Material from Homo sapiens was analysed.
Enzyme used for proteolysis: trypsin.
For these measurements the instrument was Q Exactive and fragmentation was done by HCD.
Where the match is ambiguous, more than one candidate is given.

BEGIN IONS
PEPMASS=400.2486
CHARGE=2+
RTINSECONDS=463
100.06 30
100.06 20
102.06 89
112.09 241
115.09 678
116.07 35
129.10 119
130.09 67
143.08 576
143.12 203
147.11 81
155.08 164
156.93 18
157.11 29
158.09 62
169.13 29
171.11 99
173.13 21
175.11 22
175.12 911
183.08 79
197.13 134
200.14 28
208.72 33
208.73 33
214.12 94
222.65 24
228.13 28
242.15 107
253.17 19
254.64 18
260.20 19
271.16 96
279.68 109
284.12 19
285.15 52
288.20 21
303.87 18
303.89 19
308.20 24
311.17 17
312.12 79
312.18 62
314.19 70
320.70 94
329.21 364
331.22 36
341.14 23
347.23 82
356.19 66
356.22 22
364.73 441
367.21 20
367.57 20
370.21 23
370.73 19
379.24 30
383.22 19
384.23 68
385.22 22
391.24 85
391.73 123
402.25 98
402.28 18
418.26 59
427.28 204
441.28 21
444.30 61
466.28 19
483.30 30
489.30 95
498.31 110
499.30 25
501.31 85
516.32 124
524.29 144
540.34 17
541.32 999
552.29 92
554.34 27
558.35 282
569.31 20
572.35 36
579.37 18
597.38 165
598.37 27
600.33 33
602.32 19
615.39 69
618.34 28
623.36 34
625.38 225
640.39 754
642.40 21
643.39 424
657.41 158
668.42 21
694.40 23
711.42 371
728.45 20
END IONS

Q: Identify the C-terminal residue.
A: Arginine, symbol R.

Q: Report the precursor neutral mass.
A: 798.483 Da = 2 × (m/z − 1.00728).

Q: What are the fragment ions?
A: y1 +R 175.12, y2 +R 331.22, y3 +L 444.30, y4 +N 558.35, y4(2+) 279.68, y5 +V 657.41, y5(2+) 329.21, y6 +A 728.45, y6(2+) 364.73, b2 +AA 143.08, b3 +V 242.15, b4 +N 356.19, b6 +LR 625.38, y1-H2O 157.11, y1-NH3 158.09, y2-NH3 314.19, y3-NH3 427.28, y4-H2O 540.34, y4-NH3 541.32, y4-NH3(2+) 271.16, y5-NH3 640.39, y5-NH3(2+) 320.70, y6-NH3 711.42, y6-NH3(2+) 356.22, a2 115.09, a6 597.38, p-H2O(2+) 391.24, p-NH3(2+) 391.73, internal-AV-CO 143.12, internal-AV 171.11, internal-NL-CO 200.14, internal-VN 214.12, internal-NL 228.13, internal-AVN 285.15, internal-NLR 384.23, internal-VNLR 483.30, imm(R-NH3) 112.09

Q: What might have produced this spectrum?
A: AAVNLRR (near certain)